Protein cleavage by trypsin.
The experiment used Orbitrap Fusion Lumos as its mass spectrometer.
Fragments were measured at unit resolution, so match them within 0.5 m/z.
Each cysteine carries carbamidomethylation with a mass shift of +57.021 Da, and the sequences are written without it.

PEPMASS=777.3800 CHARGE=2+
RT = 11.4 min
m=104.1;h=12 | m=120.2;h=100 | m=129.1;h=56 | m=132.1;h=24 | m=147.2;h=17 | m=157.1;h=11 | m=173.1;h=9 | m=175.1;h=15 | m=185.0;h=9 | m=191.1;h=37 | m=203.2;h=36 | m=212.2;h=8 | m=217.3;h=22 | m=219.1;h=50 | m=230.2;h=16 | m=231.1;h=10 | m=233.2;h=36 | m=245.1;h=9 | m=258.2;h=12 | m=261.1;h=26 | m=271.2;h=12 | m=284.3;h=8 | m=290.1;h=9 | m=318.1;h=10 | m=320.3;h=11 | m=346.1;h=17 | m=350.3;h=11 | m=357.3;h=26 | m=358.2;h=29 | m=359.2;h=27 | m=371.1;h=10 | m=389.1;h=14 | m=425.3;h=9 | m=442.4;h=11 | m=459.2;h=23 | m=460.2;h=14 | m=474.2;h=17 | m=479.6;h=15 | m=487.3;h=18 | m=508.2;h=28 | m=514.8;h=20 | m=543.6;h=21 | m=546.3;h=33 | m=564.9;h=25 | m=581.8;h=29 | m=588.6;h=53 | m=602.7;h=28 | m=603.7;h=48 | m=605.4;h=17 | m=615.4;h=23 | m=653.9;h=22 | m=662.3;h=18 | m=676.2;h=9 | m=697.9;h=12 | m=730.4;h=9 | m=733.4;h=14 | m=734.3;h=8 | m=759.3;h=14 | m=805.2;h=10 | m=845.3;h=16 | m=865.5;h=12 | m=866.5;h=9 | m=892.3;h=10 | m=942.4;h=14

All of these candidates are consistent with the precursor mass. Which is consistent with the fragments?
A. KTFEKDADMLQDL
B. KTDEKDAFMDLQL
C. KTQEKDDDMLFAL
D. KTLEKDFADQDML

The answer is C.

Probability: 99%
Peak assignments: 104.1 = Imm-M, 120.2 = Imm-F, 132.1 = y1, 203.2 = y2, 212.2 = b2-H2O, 230.2 = b2, 350.3 = y3, 358.2 = b3, 459.2 = a4, 487.3 = b4, 546.3 = b9²⁺, 615.4 = b5, 730.4 = b6, 845.3 = b7, 942.4 = b8-H2O